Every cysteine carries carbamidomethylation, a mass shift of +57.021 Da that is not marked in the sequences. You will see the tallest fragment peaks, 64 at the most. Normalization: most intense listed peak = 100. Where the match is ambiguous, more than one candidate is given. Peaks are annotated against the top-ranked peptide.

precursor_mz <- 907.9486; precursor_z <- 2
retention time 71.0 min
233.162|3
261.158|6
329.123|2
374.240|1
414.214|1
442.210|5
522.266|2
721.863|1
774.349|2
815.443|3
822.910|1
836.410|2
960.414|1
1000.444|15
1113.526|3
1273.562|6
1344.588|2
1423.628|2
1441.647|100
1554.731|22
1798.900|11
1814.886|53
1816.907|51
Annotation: 522.266 [y4], 774.349 [y6], 1000.444 [y8], 1113.526 [y9], 1273.562 [y10], 1344.588 [y11], 1441.647 [y12], 1554.731 [y13], 261.158 [b2], 374.240 [b3], 815.443 [b7], 1423.628 [y12-H2O], 233.162 [a2], 1814.886 [prec], 442.210 [IPAC internal]
Peptide: FIIPACLPEHDFAER
Probability correct: 99%
Modified residues: only the fixed ones | Theoretical neutral mass: 1813.8821 Da | Share of listed intensity explained: 76% | Cleavages seen: 8 of 14 | Neutral mass: 1813.883 Da

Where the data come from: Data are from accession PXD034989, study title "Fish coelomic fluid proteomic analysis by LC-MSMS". Whole fluids stacked on NuPAGE gel and in-gel trypsin digested; HPLC fractions digested in solution. nanoLC on Aurora C18 column with 120 min (fluids) or 40 min (fractions) gradient, timsTOF Pro PASEF DDA. Enzyme: trypsin. What were the spectra measured on? timsTOF Pro.